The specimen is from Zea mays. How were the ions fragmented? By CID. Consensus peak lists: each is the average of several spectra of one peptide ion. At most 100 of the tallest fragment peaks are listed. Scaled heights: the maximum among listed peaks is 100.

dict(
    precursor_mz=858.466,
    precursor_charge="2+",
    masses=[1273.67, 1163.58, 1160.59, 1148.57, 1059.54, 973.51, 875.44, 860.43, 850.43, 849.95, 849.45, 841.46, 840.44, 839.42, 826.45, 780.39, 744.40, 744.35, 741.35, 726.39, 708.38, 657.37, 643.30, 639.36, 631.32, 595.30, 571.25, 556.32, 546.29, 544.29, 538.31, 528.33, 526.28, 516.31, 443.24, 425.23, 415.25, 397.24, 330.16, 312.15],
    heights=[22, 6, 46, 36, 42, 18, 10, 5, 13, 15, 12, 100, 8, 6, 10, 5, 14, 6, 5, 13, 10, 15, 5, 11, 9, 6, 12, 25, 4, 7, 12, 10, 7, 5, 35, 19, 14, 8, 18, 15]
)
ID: LDTILTSMPIDDILR [99%]
Mods: none | Share of listed intensity explained: 72% | Backbone bonds with an ion: 8 of 14 | Residues whose order the peaks leave open: L1-T3, P9-I10, D12-R15
Fragment assignments: y4 at 516.31 | y5 at 631.32 | y7 at 841.46 | y9 at 1059.54 | y10 at 1160.59 | y11 at 1273.67 | b3 at 330.16 | b4 at 443.24 | b5 at 556.32 | b6 at 657.37 | b7 at 744.40 | b8 at 875.44 | b3-18 at 312.15 | b4-18 at 425.23 | b5-18 at 538.31 | b6-18 at 639.36 | b7-18 at 726.39 | a4 at 415.25 | a5 at 528.33 | p-18^2+ at 849.45 | p-17^2+ at 849.95